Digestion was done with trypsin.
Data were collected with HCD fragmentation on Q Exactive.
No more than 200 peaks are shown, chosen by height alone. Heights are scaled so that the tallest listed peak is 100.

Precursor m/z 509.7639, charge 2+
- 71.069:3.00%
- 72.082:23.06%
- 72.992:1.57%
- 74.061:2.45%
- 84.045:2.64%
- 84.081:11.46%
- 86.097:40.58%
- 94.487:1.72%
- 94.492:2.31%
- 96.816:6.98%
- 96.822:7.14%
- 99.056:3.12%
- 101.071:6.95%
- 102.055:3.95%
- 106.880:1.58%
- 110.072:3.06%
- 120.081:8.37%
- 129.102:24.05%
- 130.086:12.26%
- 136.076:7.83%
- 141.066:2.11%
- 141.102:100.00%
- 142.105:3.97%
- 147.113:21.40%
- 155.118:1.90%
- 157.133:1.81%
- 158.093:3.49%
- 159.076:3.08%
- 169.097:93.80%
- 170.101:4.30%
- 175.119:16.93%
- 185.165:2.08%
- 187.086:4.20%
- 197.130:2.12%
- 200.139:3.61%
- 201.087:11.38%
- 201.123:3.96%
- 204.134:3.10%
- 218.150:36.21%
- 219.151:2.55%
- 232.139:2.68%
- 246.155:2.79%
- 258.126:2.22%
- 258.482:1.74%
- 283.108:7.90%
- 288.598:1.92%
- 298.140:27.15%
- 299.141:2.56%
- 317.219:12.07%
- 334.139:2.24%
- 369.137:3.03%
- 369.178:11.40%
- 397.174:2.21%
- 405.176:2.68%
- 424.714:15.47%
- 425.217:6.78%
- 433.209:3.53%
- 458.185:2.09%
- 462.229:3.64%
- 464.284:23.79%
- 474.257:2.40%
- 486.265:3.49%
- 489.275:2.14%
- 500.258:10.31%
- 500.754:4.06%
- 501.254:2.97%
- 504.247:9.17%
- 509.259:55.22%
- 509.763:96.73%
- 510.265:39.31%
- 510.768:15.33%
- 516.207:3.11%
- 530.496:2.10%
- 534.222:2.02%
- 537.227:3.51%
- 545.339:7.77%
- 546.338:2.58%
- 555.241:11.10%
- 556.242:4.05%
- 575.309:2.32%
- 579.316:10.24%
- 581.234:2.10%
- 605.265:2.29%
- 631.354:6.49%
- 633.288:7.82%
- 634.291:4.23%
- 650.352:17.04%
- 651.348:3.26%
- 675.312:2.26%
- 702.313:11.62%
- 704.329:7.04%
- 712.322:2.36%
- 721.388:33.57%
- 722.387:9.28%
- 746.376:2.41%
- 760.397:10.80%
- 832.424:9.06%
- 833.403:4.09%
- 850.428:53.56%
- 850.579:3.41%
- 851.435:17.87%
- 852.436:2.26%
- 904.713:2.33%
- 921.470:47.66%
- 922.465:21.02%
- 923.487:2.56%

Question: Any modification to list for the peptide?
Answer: No modifications to list.

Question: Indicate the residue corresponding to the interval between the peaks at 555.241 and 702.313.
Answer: The gap amounts to 147.072; the matching residue is phenylalanine (F) at residue mass 147.068.

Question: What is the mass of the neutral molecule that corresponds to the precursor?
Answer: 1017.513 Da [(m/z − 1.00728) × 2].

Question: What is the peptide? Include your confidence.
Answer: PAEAADFVAK
Match probability: 0.99

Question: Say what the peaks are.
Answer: y1 147.11 | y2 218.15 | y3 317.22 | y4 464.28 | y5 579.32 | y6 650.35 | y7 721.39 | y8 850.43 | y9 921.47 | b2 169.10 | b3 298.14 | b4 369.18 | b6 555.24 | b7 702.31 | y1-H2O 129.10 | y1-NH3 130.09 | y2-H2O 200.14 | y2-NH3 201.12 | y8-H2O 832.42 | y8-NH3 833.40 | b6-H2O 537.23 | a2 141.10 | p++ 509.76 | internal AE 201.09 | internal ADF 334.14 | internal AADF 405.18 | internal ADFV 433.21 | immonium V 72.08 | immonium E-H2O 84.05 | immonium K-NH3 84.08 | immonium E 102.06 | immonium F 120.08 | a2 13C 142.11 | b2 13C 170.10 | y2 13C 219.15 | b3 13C 299.14 | p++ 13C 510.27 | p++ 13C2 510.77 | b6 13C 556.24 | y7 13C 722.39 | y8 13C 851.44 | y8 13C2 852.44

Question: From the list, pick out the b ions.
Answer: b2, b3, b4, b6 and b7.

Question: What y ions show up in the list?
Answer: y1, y2, y3, y4, y5, y6, y7, y8 and y9.

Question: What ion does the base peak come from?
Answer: Ion a2 is the peak at m/z 141.102: the first 2 residues (PA), charge 1+, minus CO.